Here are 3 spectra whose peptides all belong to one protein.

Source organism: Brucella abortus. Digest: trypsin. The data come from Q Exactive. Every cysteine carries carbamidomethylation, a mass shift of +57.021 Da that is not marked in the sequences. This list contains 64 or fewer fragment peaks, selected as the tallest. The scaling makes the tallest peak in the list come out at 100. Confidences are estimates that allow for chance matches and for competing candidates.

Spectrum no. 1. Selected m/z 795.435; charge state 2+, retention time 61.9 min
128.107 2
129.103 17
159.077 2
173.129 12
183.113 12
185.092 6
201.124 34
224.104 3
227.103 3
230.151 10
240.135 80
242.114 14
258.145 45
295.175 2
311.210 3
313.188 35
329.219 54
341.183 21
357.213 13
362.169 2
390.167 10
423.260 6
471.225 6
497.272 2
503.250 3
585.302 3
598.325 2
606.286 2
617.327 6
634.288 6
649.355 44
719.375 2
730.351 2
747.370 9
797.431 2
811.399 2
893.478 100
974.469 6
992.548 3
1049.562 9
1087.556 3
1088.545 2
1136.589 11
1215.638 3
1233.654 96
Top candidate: VTGVPSGVPFPEYLK
Est. probability: 99%
Alternatives: nothing close
Fragment annotation: 129.10 [y1-H2O]; 159.08 [internal-TG]; 173.13 [a2]; 183.11 [b2-H2O]; 185.09 [internal-PS]; 201.12 [b2]; 224.10 [internal-PSG-H2O]; 227.10 [internal-PE]; 230.15 [a3]; 240.14 [b3-H2O]; 242.11 [internal-PSG]; 258.15 [b3]; 329.22 [a4]; 341.18 [internal-GVPS]; 357.21 [b4]; 390.17 [internal-PEY]; 423.26 [y3]; 471.23 [internal-PFPE]; 503.25 [internal-PEYL]; 585.30 [internal-PSGVPF]; 598.33 [b7]; 617.33 [y11^2+]; 634.29 [internal-PFPEY]; 649.36 [y5]; 747.37 [internal-PFPEYL]; 893.48 [y7]; 992.55 [y8]; 1049.56 [y9]; 1136.59 [y10]; 1215.64 [y11-H2O]; 1233.65 [y11]

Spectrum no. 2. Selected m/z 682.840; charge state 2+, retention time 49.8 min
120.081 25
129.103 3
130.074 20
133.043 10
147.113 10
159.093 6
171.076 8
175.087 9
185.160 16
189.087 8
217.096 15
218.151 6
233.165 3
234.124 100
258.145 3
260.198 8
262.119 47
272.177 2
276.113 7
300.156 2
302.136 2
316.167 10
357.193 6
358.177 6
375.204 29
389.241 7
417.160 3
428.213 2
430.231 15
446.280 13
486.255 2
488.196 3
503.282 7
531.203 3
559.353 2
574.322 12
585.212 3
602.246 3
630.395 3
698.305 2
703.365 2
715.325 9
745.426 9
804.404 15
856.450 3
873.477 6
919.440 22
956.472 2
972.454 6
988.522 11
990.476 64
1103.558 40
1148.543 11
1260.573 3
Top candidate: NFIADTEANIEK
Est. probability: 99%
Alternatives: nothing close
Fragment annotation: 120.08 [F immonium]; 129.10 [y1-H2O]; 147.11 [y1]; 234.12 [a2]; 258.15 [y2-H2O]; 262.12 [b2]; 300.16 [internal-IAD]; 302.14 [internal-TEA]; 357.19 [b3-H2O]; 358.18 [b3-NH3]; 375.20 [b3]; 389.24 [y3]; 417.16 [internal-ADTE]; 428.21 [internal-EANI]; 486.26 [y4-NH3]; 503.28 [y4]; 574.32 [y5]; 703.37 [y6]; 804.40 [y7]; 919.44 [y8]; 990.48 [y9]; 1103.56 [y10]

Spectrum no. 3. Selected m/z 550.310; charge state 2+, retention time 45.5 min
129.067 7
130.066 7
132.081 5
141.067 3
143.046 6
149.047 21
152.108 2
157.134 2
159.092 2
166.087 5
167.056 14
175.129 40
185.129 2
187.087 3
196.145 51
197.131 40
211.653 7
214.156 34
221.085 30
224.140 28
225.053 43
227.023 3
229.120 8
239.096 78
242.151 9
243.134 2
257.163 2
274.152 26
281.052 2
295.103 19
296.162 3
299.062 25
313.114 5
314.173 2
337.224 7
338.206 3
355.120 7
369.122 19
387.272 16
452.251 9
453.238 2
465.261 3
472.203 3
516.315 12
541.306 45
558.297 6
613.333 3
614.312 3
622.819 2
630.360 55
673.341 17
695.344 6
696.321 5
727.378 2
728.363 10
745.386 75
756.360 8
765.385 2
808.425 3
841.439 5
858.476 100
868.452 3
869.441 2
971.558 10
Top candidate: QLLDNELVR
Est. probability: 99%
Alternatives: nothing close
Fragment annotation: 214.16 [a2]; 224.14 [b2-H2O]; 229.12 [internal-LD]; 242.15 [b2]; 243.13 [internal-EL]; 257.16 [y2-NH3]; 337.22 [b3-H2O]; 338.21 [b3-NH3]; 387.27 [y3]; 452.25 [b4-H2O]; 453.24 [b4-NH3]; 472.20 [internal-LDNE]; 516.32 [y4]; 541.31 [precursor-H2O^2+]; 613.33 [y5-NH3]; 630.36 [y5]; 695.34 [b6-H2O]; 696.32 [b6-NH3]; 727.38 [y6-H2O]; 728.36 [y6-NH3]; 745.39 [y6]; 808.43 [b7-H2O]; 841.44 [y7-NH3]; 858.48 [y7]; 971.56 [y8]

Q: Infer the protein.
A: Iron compound ABC transporter, periplasmic iron (BruAb2_0553, Q578G4).

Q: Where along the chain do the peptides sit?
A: VTGVPSGVPFPEYLK (72-86), NFIADTEANIEK (143-154), QLLDNELVR (264-272).

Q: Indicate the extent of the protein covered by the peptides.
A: Of 315 residues, they cover 36 (11%).